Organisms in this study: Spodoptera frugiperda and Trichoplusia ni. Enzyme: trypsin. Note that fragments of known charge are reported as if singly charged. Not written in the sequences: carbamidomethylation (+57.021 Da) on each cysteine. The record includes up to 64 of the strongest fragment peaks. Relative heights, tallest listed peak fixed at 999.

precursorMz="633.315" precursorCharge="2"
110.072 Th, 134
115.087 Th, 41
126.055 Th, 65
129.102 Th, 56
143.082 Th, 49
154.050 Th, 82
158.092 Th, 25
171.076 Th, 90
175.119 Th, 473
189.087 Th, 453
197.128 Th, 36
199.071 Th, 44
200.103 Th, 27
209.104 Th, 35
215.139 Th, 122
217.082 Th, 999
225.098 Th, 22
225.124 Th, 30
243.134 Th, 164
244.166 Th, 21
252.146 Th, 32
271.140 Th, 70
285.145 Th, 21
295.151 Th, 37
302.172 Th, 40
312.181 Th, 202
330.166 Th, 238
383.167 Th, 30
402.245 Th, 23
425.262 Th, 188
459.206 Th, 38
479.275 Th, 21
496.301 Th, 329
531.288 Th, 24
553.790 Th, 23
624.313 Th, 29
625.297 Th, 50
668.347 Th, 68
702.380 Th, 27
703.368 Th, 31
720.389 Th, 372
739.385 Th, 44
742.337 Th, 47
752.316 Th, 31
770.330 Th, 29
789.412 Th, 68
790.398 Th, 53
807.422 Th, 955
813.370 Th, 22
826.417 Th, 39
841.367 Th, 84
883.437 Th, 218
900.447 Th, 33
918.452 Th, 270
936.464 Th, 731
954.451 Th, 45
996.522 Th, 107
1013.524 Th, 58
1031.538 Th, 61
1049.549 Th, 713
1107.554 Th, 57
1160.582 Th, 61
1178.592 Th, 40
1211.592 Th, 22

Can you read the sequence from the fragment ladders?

The 2+ precursor ion, m/z 633.315, has neutral mass 1264.615 Da.

y ladder from the C-terminus, baseline water + proton = 19.018:
y1 175.119: +156.101 = R
y2 312.181: +137.062 = H
y3 425.262: +113.081 = L/I
y4 496.301: +71.039 = A
y6 720.389: +224.088 = tentatively H + S, order unknown
y7 807.422: +87.033 = S
y8 936.464: +129.042 = E
y9 1049.549: +113.085 = L/I
y10 1178.592: +129.043 = E
End of the y ladder to MH+: 87.03 = S

b series, N-terminal residue first, counted from a proton (1.007):
b2 217.082: +216.075 = tentatively D + T, or E + S, order unknown
b3 330.166: +113.084 = L/I
b4 459.206: +129.040 = E
b? 770.330: +311.124 = a gap that this step does not resolve
b? 841.367: +71.037 = A
b? 954.451: +113.084 = L/I
Whole peptide (MH+, less water) minus the last b ion: 293.16 = tentatively H + R, order unknown

Result: SELES[gap 224.088]ALHR, incomplete where a mass is shown. Read L as L or I.

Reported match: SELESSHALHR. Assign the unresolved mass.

224.088 Da is SH, whose residues add up to 224.091.
The peptide's calculated mass is 1264.616 Da.

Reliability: secure, 99%
Peak assignments: y1 = 175.119, y2 = 312.181, y3 = 425.262, y4 = 496.301, y6 = 720.389, y7 = 807.422, y8 = 936.464, y9 = 1049.549, y10 = 1178.592, b2 = 217.082, b3 = 330.166, b4 = 459.206, b7 = 770.330, b8 = 841.367, b9 = 954.451, y1-NH3 = 158.092, y2-NH3 = 295.151, y4-NH3 = 479.275, y6-H2O = 702.380, y6-NH3 = 703.368, y7-H2O = 789.412, y7-NH3 = 790.398, y8-H2O = 918.452, y9-H2O = 1031.538, y10-H2O = 1160.582, b2-H2O = 199.071, b7-H2O = 752.316, a2 = 189.087, a3 = 302.172, a7 = 742.337, a8 = 813.370, precursor-H2O++ = 624.313, int HA = 209.104, int EL-CO = 215.139, int SH = 225.098, int EL-H2O = 225.124, int EL = 243.134, int SSHA = 383.167, immonium H = 110.072